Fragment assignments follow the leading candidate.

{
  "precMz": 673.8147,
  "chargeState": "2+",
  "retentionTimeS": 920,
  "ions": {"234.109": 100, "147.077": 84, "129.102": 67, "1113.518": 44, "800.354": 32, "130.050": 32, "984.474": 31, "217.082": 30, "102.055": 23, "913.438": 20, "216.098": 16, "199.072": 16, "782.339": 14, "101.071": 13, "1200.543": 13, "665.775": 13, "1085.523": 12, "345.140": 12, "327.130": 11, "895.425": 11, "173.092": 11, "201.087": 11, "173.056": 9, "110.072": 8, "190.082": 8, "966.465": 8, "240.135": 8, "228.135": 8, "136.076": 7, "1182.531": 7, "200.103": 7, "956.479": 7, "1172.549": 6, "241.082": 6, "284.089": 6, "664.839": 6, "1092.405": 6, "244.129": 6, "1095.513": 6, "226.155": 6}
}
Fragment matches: 147.08 -> y(1) +Q, 234.11 -> y(2) +S, 201.09 -> b(2) +EA, 800.35 -> b(7), 913.44 -> b(8) +I, 984.47 -> b(9) +A, 1113.52 -> b(10) +E, 1200.54 -> b(11) +S, 130.05 -> y(1)-NH3, 216.10 -> y(2)-H2O, 217.08 -> y(2)-NH3, 345.14 -> y(3)-H2O, 782.34 -> b(7)-H2O, 895.43 -> b(8)-H2O, 966.47 -> b(9)-H2O, 1095.51 -> b(10)-H2O, 1182.53 -> b(11)-H2O, 102.06 -> a(1), 173.09 -> a(2), 956.48 -> a(9), 1085.52 -> a(10), 1172.55 -> a(11), 200.10 -> internal-AQ, 101.07 -> imm. Q
Top hit: EAQERADIAESQ
P(correct): 0.99
Monoisotopic mass: 1345.6110 Da | Intensity explained: 74% | Bond coverage: 6 of 11 | Neutral mass: 1345.615 Da | Residues whose order the peaks leave open: E1-A2, Q3-D7

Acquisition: This sample is of Siniperca chuatsi origin. Fish homogenised in 0.01 M HCl, ethanol precipitation of protein, desalting, lyophilisation, Oasis HLB and MCX cleanup; Easy-nLC 1200 C18 90 min gradient, Q Exactive HF-X positive mode, m/z 350-1500, data-dependent top-20 MS/MS. The sample: material: fermented fish (Chouguiyu); treatment: spontaneous fermentation; time: 8 days fermentation; extract: peptide extract (0.01 M HCl, ethanol deproteinised). The peptides were not produced by a protease digestion step. These are HCD spectra.